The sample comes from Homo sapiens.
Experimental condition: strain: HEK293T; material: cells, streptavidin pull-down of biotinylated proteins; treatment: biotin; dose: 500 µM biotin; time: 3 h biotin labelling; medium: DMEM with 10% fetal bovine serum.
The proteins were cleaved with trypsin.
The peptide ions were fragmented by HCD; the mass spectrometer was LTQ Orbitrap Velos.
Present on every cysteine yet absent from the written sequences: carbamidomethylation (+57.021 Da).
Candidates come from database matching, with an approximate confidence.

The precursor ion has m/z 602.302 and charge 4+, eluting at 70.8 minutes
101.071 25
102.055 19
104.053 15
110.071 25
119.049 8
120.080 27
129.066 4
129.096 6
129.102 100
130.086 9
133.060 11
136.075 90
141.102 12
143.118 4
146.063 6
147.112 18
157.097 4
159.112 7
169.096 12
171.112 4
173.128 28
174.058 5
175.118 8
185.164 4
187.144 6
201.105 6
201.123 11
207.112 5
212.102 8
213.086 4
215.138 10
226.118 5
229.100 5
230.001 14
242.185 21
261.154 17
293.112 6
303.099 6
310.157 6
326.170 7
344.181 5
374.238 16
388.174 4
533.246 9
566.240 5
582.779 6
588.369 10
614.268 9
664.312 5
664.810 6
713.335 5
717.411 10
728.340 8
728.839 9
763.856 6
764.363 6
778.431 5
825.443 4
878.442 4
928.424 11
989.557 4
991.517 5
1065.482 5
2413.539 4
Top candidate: CRAPEVSQHVYQAYETILKN (high)
Modifications: only the fixed ones
Monoisotopic mass: 2405.1798 Da
Explained intensity: 43%
Cleavages seen: 14 of 19
Measured neutral mass: 2405.179 Da
Explained peaks: 136.075 is immonium Y, 101.071 is immonium Q, 110.071 is immonium H, 102.055 is immonium E, 261.154 is y2, 374.238 is y3, 133.060 is y1, 928.424 is b8, 588.369 is y5, 717.411 is y6, 533.246 is b9(2+), 728.839 is b12(2+) M+1, 614.268 is b5, 728.340 is b12(2+), 326.170 is int(PEV), 764.363 is b13(2+) M+1, 582.779 is b10(2+), 763.856 is b13(2+), 664.810 is b11(2+) M+1, 713.335 is b6, 344.181 is int(ETI), 664.312 is b11(2+), 1065.482 is b9, 388.174 is b3